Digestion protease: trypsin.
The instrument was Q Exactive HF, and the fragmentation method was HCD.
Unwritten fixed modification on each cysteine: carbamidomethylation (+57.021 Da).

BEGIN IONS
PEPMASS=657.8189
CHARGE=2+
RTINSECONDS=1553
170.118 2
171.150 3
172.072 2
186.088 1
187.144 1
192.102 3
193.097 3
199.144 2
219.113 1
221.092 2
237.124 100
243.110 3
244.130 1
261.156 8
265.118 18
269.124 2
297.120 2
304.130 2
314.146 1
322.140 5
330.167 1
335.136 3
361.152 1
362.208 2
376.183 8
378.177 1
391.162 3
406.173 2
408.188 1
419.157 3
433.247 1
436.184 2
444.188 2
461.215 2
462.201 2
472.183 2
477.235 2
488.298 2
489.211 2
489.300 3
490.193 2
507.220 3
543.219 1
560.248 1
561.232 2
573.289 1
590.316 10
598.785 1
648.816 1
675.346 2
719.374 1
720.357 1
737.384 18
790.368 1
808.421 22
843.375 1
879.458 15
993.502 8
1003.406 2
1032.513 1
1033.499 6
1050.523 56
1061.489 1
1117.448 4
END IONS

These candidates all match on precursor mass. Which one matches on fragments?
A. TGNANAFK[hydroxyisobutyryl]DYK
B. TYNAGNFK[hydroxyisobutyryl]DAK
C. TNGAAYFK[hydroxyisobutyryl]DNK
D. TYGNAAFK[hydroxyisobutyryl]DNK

D, namely TYGNAAFK[hydroxyisobutyryl]DNK. b and y ion matches: 0 for A, 4 for B, 4 for C and 12 for D.

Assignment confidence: 90%
Peak identities:
y2 261.156
y3 376.183
y4 590.316
y5 737.384
y6 808.421
y7 879.458
y8 993.502
y9 1050.523
b2 265.118
b3 322.140
b4 436.184
b5 507.220
y2-NH3 244.130
y4-NH3 573.289
y5-H2O 719.374
y5-NH3 720.357
y9-H2O 1032.513
y9-NH3 1033.499
y10-NH3++ 598.785
b3-H2O 304.130
b4-NH3 419.157
b5-H2O 489.211
b5-NH3 490.193
b6-H2O 560.248
b6-NH3 561.232
a2 237.124
a4 408.188
prec-H2O++ 648.816
internal-GN 172.072
internal-NA 186.088
internal-YG-CO 193.097
internal-AF 219.113
internal-YG 221.092
internal-GNA 243.110
internal-GNAA 314.146
internal-K[hydroxyisobutyryl]D 330.167
internal-YGN 335.136
internal-FK[hydroxyisobutyryl] 362.208
internal-YGNA 406.173
internal-AFK[hydroxyisobutyryl] 433.247
internal-FK[hydroxyisobutyryl]D 477.235